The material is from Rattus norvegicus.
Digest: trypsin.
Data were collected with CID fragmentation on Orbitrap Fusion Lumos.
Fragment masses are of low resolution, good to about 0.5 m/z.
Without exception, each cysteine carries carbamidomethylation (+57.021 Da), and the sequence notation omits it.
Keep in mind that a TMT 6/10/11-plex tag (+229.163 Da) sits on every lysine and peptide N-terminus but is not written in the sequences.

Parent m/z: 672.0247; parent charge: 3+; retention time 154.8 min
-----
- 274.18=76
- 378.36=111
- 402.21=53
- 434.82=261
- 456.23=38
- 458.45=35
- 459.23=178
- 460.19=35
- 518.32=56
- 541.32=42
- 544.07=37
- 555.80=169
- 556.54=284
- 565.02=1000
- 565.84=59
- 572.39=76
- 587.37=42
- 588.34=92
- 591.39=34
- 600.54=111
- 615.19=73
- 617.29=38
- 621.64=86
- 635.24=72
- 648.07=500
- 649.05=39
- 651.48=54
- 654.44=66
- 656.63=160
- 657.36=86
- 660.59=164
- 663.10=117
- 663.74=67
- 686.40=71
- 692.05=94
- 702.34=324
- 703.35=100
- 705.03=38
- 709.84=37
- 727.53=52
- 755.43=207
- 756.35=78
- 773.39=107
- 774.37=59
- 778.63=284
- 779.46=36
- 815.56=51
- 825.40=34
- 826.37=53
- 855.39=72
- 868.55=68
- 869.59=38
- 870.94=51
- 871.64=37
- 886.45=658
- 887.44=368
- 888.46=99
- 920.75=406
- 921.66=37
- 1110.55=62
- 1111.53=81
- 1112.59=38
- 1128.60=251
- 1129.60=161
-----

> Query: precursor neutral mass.
The expression (m/z − 1.00728) × 3 evaluates to 2013.052 Da.

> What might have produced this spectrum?
VEEVSLPDTINEGQVR
Estimated confidence: high

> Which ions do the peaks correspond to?
274.18 y2, 402.21 y3, 459.23 y4, 588.34 y5, 702.34 y6, 815.56 y7, 1128.60 y10, 565.02 y10^2, 621.64 y11^2, 587.37 b3, 686.40 b4, 773.39 b5, 886.45 b6, 600.54 b9^2, 657.36 b10^2, 778.63 b12^2, 870.94 b14^2, 920.75 b15^2, 1110.55 y10-H2O, 1111.53 y10-NH3, 555.80 y10-H2O^2, 755.43 b5-H2O, 868.55 b6-H2O, 648.07 b10-H2O^2, 460.19 y4 isotope, 703.35 y6 isotope, 756.35 b5-H2O isotope, 774.37 b5 isotope, 869.59 b6-H2O isotope, 887.44 b6 isotope, 1112.59 y10-NH3 isotope, 1129.60 y10 isotope

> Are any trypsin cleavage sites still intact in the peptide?
It has none.

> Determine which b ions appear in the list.
b3, b4, b5, b6, b9, b10, b12, b14 and b15.

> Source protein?
Prostaglandin reductase 2 (Ptgr2, Q5BK81), residues 25 to 40; it is shared, with other genes numbering 1.